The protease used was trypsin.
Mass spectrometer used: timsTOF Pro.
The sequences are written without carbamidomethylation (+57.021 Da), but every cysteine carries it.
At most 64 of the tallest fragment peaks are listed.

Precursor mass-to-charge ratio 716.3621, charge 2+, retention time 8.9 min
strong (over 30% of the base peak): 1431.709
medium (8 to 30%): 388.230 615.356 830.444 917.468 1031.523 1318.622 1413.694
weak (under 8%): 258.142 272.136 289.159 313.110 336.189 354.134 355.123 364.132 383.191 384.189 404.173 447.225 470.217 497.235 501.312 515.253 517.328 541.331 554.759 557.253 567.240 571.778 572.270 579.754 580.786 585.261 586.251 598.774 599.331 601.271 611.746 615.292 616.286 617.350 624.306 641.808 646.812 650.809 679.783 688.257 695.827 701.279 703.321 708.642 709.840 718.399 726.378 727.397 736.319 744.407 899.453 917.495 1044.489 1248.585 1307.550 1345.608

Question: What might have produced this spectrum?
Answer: LASENSSQNIVNR
Confidence: 99%

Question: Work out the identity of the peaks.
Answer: 272.14: y2-NH3, 289.16: y2, 383.19: b4-H2O, 388.23: y3, 497.24: b5-H2O, 501.31: y4, 515.25: b5, 571.78: y10-H2O^2, 572.27: y10-NH3^2, 580.79: y10^2, 585.26: b6-NH3, 615.29: y11-H2O^2, 615.36: y5, 624.31: y11^2, 650.81: y12-H2O^2, 726.38: y6-NH3, 830.44: y7, 899.45: y8-H2O, 917.47: y8, 1031.52: y9, 1044.49: b10, 1318.62: y12, 1431.71: prec